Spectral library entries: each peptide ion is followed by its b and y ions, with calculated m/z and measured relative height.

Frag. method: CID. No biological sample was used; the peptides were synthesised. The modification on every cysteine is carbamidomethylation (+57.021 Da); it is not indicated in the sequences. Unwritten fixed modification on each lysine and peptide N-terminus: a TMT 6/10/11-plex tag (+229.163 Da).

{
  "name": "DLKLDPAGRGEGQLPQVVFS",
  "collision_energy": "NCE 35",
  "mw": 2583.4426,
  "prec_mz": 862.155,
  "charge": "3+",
  "ions": [[345.197, 32, "b1"], [464.815, 21, "b4²⁺"], [522.329, 999, "b5²⁺"], [570.855, 32, "b6²⁺"], [606.374, 11, "b7²⁺"], [658.852, 11, "y12²⁺"], [676.366, 64, "y6"], [771.407, 11, "y15²⁺"], [789.451, 11, "y7"], [805.967, 64, "b11²⁺"], [828.921, 21, "y16²⁺"], [834.478, 53, "b12²⁺"], [898.507, 96, "b13²⁺"], [955.049, 414, "b14²⁺"], [1043.650, 85, "b5"], [1067.605, 138, "b16²⁺"], [1103.573, 32, "y10"], [1117.139, 191, "b17²⁺"], [1120.634, 32, "y19²⁺"], [1166.673, 244, "b18²⁺"], [1541.807, 213, "y15"]]
}

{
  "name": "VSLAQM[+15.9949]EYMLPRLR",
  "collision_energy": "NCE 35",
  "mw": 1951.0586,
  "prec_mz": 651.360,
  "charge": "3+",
  "ions": [[474.776, 999, "y7²⁺"], [529.355, 250, "b3"], [541.357, 500, "y4"], [600.392, 500, "b4"], [728.450, 500, "b5"], [812.421, 250, "y13²⁺"], [889.481, 250, "b13²⁺"], [1004.528, 250, "b7"]]
}

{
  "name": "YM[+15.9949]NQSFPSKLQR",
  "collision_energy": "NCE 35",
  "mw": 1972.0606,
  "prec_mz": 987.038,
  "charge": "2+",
  "ions": [[393.234, 107, "b1"], [416.262, 36, "y3"], [540.269, 54, "b2"], [552.840, 36, "y7²⁺"], [654.312, 54, "b3"], [717.407, 36, "y10²⁺"], [773.519, 54, "y4"], [782.370, 125, "b4"], [790.924, 54, "y11²⁺"], [835.952, 54, "b10²⁺"], [860.552, 71, "y5"], [869.402, 143, "b5"], [899.982, 107, "b11²⁺"], [957.604, 999, "y6"], [1016.471, 232, "b6"], [1104.673, 161, "y7"], [1191.705, 250, "y8"], [1200.556, 36, "b8"], [1319.763, 71, "y9"], [1433.806, 143, "y10"], [1557.814, 36, "b9"], [1580.842, 71, "y11"], [1670.898, 18, "b10"], [1798.956, 107, "b11"]]
}

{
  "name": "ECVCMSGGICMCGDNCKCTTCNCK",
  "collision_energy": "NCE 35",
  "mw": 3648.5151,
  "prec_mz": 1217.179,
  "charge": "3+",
  "ions": [[376.276, 115, "y1"], [519.243, 77, "b2"], [536.306, 77, "y2"], [618.312, 77, "b3"], [650.349, 115, "y3"], [765.386, 38, "y8²⁺"], [778.343, 115, "b4"], [810.380, 77, "y4"], [845.401, 77, "y9²⁺"], [902.422, 999, "y10²⁺"], [909.383, 135, "b5"], [911.428, 96, "y5"], [959.936, 115, "y11²⁺"], [988.447, 115, "y12²⁺"], [996.415, 230, "b6"], [1012.475, 173, "y6"], [1053.437, 96, "b7"], [1068.462, 77, "y13²⁺"], [1110.458, 250, "b8"], [1133.982, 173, "y14²⁺"], [1172.506, 596, "y7"], [1223.542, 77, "b9"], [1239.516, 58, "b17²⁺"], [1270.539, 38, "y16²⁺"], [1299.050, 58, "y17²⁺"], [1319.531, 96, "b18²⁺"], [1327.561, 192, "y18²⁺"], [1370.055, 58, "b19²⁺"], [1371.077, 115, "y19²⁺"], [1383.573, 115, "b10"], [1420.578, 58, "b20²⁺"], [1436.597, 96, "y20²⁺"], [1500.594, 77, "b21²⁺"], [1514.613, 96, "b11"], [1516.613, 211, "y21²⁺"], [1529.764, 19, "y8"], [1557.615, 115, "b22²⁺"], [1566.147, 96, "y22²⁺"], [1637.631, 115, "b23²⁺"], [1646.162, 269, "y23²⁺"], [1674.644, 19, "b12"], [1731.665, 19, "b13"], [1803.837, 38, "y10"], [1846.692, 288, "b14"], [1960.735, 58, "b15"]]
}

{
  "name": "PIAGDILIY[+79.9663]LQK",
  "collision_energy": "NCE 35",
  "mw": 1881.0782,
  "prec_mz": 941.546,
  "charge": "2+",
  "ions": [[376.276, 190, "y1"], [440.307, 190, "b2"], [504.334, 100, "y2"], [511.344, 190, "b3"], [568.366, 80, "b4"], [617.418, 130, "y3"], [683.393, 999, "b5"], [778.439, 10, "y11²⁺"], [796.477, 420, "b6"], [860.448, 290, "y4"], [909.561, 500, "b7"], [973.532, 200, "y5"], [1022.645, 270, "b8"], [1086.616, 410, "y6"], [1199.700, 599, "y7"], [1265.674, 90, "b9"], [1314.727, 60, "y8"], [1371.749, 240, "y9"], [1378.758, 90, "b10"], [1442.786, 190, "y10"], [1506.817, 120, "b11"], [1555.870, 30, "y11"]]
}

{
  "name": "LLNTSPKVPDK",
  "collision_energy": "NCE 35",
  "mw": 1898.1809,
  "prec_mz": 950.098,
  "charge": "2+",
  "ions": [[343.254, 120, "b1"], [376.276, 719, "y1"], [456.338, 140, "b2"], [491.303, 20, "y2"], [570.381, 190, "b3"], [571.371, 150, "y6²⁺"], [588.355, 699, "y3"], [606.889, 100, "b7²⁺"], [614.887, 50, "y7²⁺"], [656.424, 190, "b8²⁺"], [665.411, 70, "y8²⁺"], [671.429, 180, "b4"], [687.424, 110, "y4"], [704.950, 20, "b9²⁺"], [722.432, 80, "y9²⁺"], [758.461, 330, "b5"], [762.464, 999, "b10²⁺"], [778.974, 190, "y10²⁺"], [855.514, 10, "b6"], [1044.682, 30, "y5"], [1141.734, 519, "y6"], [1212.772, 200, "b7"], [1228.767, 210, "y7"], [1311.840, 729, "b8"], [1329.814, 120, "y8"], [1443.857, 170, "y9"], [1523.920, 709, "b10"], [1556.941, 140, "y10"]]
}

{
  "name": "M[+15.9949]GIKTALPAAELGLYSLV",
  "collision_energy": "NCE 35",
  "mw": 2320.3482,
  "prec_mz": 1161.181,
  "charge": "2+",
  "ions": [[547.311, 20, "b3"], [679.418, 60, "b9²⁺"], [714.936, 90, "b10²⁺"], [764.455, 20, "y7"], [779.457, 350, "b11²⁺"], [835.999, 340, "b12²⁺"], [864.510, 959, "b13²⁺"], [904.569, 40, "b4"], [921.052, 999, "b14²⁺"], [1002.584, 739, "b15²⁺"], [1005.617, 360, "b5"], [1046.100, 260, "b16²⁺"], [1076.654, 120, "b6"], [1102.642, 100, "b17²⁺"], [1132.625, 150, "y11"], [1189.738, 420, "b7"], [1245.709, 20, "y12"], [1357.828, 50, "b9"], [1428.865, 50, "b10"], [1557.907, 70, "b11"], [1670.992, 50, "b12"], [1728.013, 10, "b13"], [1775.052, 20, "y15"], [1841.097, 10, "b14"], [1945.157, 10, "y17"]]
}

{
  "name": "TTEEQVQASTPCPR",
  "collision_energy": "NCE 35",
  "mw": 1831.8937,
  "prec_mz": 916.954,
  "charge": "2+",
  "ions": [[272.172, 40, "y2"], [331.218, 120, "b1"], [432.266, 150, "b2"], [529.255, 519, "y4"], [561.308, 440, "b3"], [630.303, 280, "y5"], [690.351, 559, "b4"], [701.325, 10, "y12²⁺"], [717.335, 430, "y6"], [788.372, 549, "y7"], [818.409, 999, "b5"], [917.478, 10, "b6"], [1015.499, 410, "y9"], [1045.536, 579, "b7"], [1116.573, 480, "b8"], [1143.557, 569, "y10"], [1203.605, 340, "b9"], [1272.600, 519, "y11"], [1304.653, 260, "b10"], [1401.706, 200, "b11"], [1502.690, 480, "y13"], [1561.737, 110, "b12"], [1658.789, 80, "b13"]]
}

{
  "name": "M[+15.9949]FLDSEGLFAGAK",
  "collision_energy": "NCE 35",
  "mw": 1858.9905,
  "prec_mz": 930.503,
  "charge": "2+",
  "ions": [[376.276, 190, "y1"], [377.206, 120, "b1"], [446.776, 10, "y7²⁺"], [447.313, 60, "y2"], [504.334, 300, "y3"], [511.298, 20, "y8²⁺"], [524.274, 50, "b2"], [575.371, 210, "y4"], [637.358, 100, "b3"], [722.440, 290, "y5"], [752.385, 639, "b4"], [835.524, 100, "y6"], [839.417, 60, "b5"], [892.545, 390, "y7"], [968.460, 190, "b6"], [1021.588, 110, "y8"], [1025.481, 90, "b7"], [1108.620, 999, "y9"], [1138.565, 130, "b8"], [1223.647, 190, "y10"], [1285.634, 150, "b9"], [1336.731, 130, "y11"], [1356.671, 130, "b10"], [1413.692, 50, "b11"], [1483.799, 110, "y12"], [1484.729, 230, "b12"]]
}

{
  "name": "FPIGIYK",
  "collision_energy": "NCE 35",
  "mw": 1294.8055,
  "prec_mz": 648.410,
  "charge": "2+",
  "ions": [[376.276, 100, "y1"], [377.239, 490, "b1"], [460.294, 40, "y6²⁺"], [474.291, 20, "b2"], [539.339, 160, "y2"], [587.375, 70, "b3"], [652.423, 10, "y3"], [709.445, 160, "y4"], [757.481, 70, "b5"], [822.529, 40, "y5"], [919.581, 999, "y6"], [920.544, 410, "b6"]]
}

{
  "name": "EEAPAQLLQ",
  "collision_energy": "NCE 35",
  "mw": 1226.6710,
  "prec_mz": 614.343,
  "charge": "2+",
  "ions": [[260.160, 200, "y2"], [373.245, 86, "y3"], [501.303, 114, "y4"], [559.292, 285, "b3"], [669.393, 200, "y6"], [727.382, 86, "b5"], [855.441, 400, "b6"], [968.525, 571, "b7"], [1081.609, 999, "b8"]]
}